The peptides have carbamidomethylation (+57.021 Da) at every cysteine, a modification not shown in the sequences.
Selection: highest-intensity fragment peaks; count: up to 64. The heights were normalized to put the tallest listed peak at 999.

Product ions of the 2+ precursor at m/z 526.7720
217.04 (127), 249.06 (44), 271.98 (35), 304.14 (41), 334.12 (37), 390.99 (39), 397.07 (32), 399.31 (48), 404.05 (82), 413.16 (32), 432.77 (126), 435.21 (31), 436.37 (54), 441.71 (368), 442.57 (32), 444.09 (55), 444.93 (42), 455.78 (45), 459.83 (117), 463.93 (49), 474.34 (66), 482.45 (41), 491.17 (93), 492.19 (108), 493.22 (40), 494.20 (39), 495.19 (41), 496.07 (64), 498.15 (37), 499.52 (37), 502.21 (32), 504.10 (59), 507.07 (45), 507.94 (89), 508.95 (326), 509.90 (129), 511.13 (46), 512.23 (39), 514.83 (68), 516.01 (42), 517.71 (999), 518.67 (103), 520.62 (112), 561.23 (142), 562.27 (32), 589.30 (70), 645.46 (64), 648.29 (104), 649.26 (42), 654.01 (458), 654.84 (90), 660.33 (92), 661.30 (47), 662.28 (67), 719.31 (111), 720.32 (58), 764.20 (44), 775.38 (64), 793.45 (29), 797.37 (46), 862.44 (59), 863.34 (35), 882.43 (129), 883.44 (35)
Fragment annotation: 304.14 -> y2+, 334.12 -> b3+, 432.77 -> y8-H2O++, 441.71 -> y8++, 492.19 -> b5+, 493.22 -> b5+ isotope, 517.71 -> p-H2O++, 561.23 -> y5+, 562.27 -> y5+ isotope, 662.28 -> y6+, 719.31 -> y7+, 720.32 -> y7+ isotope, 882.43 -> y8+, 883.44 -> y8+ isotope
Peptide candidates:
1. GIYGTGSLER (99%)
Mods: none
Formula: C45H73N13O16
Error: -0.4 ppm
Matched intensity: 39%
Bond coverage: 5 of 9
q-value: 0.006
Observed mass: 1051.529 Da
Stretches of unproven order: G1-I2, G6-L8, E9-R10

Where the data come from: Only two runs are present: one labelled as a control and one labelled 'PDSSalt', probably a salt treatment or a different sample type. Enzyme used for proteolysis: trypsin. MS2 fragmentation method: CID. The fragment scans are low resolution (about ±0.5 m/z).